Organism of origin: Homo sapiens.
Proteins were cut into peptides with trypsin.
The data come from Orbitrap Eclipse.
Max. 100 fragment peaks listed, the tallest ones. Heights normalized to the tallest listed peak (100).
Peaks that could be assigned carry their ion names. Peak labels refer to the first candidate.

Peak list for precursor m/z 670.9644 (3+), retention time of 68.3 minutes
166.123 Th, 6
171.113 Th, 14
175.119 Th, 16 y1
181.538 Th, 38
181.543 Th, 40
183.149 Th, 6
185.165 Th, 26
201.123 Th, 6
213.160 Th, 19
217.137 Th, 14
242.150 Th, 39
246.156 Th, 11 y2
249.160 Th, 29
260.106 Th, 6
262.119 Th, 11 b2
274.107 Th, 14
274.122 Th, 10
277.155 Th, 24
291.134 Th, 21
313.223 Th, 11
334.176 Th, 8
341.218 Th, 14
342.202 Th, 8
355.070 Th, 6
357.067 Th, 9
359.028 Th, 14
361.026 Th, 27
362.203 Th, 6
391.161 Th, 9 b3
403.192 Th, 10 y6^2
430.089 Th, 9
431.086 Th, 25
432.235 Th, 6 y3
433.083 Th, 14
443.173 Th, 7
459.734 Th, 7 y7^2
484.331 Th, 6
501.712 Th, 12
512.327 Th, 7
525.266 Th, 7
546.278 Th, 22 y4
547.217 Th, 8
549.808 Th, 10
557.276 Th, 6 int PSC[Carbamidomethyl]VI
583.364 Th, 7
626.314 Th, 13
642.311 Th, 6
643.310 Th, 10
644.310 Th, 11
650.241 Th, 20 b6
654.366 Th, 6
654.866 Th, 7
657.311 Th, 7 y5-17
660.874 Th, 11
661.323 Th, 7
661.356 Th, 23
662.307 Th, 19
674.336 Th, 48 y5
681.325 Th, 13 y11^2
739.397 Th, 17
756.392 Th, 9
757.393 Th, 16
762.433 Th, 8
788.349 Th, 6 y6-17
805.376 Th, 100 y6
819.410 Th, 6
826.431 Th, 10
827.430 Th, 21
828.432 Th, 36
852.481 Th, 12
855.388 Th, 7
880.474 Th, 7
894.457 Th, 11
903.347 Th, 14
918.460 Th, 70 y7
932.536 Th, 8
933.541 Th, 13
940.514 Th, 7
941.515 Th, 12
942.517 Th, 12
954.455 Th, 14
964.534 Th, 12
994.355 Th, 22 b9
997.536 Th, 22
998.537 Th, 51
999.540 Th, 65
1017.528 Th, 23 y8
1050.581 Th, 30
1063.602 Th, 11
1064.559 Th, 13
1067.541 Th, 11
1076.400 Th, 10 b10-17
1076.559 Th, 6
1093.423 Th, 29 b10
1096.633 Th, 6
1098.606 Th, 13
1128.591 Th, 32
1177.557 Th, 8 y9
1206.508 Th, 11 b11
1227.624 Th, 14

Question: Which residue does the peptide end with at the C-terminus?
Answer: The residue is arginine (R).

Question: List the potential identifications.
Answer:
1) FNESGDPSC[Carbamidomethyl]VIMQNWAR: 99%

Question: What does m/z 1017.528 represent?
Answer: m/z 1017.528 = y8; the last 8 residues (VIMQNWAR), charge 1+.

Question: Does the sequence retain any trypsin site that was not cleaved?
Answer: No.

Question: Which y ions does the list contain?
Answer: y1, y2, y3, y4, y5, y6, y7, y8, y9 and y11.

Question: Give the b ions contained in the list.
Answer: b2, b3, b6, b9, b10 and b11.